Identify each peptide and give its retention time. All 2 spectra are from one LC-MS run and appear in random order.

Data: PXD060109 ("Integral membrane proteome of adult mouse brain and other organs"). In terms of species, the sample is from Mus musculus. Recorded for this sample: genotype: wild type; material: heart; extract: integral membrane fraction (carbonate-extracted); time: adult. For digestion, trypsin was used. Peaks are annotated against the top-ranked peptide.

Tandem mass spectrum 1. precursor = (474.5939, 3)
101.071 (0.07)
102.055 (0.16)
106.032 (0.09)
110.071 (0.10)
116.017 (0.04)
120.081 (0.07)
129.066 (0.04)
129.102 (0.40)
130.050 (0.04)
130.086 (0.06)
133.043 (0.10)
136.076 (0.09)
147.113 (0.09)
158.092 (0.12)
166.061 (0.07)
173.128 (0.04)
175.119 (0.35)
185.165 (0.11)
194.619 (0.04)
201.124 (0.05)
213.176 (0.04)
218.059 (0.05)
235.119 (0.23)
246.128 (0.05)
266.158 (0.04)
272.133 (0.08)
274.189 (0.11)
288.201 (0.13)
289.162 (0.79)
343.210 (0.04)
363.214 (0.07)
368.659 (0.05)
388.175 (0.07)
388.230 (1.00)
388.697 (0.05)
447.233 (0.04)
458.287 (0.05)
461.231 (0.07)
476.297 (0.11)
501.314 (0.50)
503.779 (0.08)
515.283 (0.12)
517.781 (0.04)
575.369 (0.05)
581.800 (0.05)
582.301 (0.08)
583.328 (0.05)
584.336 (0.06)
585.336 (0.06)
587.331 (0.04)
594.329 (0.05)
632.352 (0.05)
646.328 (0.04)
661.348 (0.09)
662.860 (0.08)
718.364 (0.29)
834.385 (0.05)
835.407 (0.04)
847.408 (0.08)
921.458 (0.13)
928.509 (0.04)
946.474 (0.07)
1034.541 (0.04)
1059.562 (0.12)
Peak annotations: 175.119 (y1), 289.162 (y3), 388.230 (y4), 194.619 (y4^2+), 501.314 (y5), 661.348 (y6), 718.364 (y7), 847.408 (y8), 946.474 (y9), 1059.562 (y10), 594.329 (y11^2+), 662.860 (y12^2+), 235.119 (b2), 363.214 (b3), 476.297 (b4), 575.369 (b5), 921.458 (b8), 461.231 (b8^2+), 1034.541 (b9), 517.781 (b9^2+), 158.092 (y1-NH3), 272.133 (y3-NH3), 458.287 (b4-H2O), 218.059 (internal-GC(+57.02)), 102.055 (imm E), 110.071 (imm H), 133.043 (imm C(cam))
Ranked matches:
#1 PHKLVEGC(+57.02)LVGGR 99%
Eluted at 49.0 min

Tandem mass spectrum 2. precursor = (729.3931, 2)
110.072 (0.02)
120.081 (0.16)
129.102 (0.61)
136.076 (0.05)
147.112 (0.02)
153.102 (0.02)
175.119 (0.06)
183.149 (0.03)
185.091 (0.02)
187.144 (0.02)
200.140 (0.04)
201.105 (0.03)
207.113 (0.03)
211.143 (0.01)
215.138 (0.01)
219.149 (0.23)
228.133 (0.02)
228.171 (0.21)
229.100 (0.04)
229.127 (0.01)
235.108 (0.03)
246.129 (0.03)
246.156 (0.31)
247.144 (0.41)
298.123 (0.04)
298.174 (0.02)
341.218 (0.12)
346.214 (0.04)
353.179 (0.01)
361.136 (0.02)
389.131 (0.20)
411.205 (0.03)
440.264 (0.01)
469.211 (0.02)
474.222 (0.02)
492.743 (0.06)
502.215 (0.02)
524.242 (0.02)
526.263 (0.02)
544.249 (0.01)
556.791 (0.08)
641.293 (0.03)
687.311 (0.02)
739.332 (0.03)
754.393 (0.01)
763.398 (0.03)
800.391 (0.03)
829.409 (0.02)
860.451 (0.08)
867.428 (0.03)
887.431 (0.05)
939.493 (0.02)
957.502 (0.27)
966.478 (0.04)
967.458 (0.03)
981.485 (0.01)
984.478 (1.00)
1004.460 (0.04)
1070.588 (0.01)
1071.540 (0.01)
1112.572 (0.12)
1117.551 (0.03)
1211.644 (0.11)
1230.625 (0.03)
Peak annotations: 175.119 (y1), 246.156 (y2), 524.242 (y4), 687.311 (y5), 800.391 (y6), 887.431 (y7), 984.478 (y8), 492.743 (y8^2+), 1112.572 (y9), 556.791 (y9^2+), 1211.644 (y10), 247.144 (b2), 346.214 (b3), 229.127 (y2-NH3), 966.478 (y8-H2O), 967.458 (y8-NH3), 219.149 (a2), 185.091 (internal-PS), 228.171 (internal-VK), 298.174 (internal-PSL), 739.332 (internal-PSLYYD), 120.081 (imm F), 136.076 (imm Y)
Ranked matches:
#1 FVVKPSLYYDAR 99%
Eluted at 96.8 min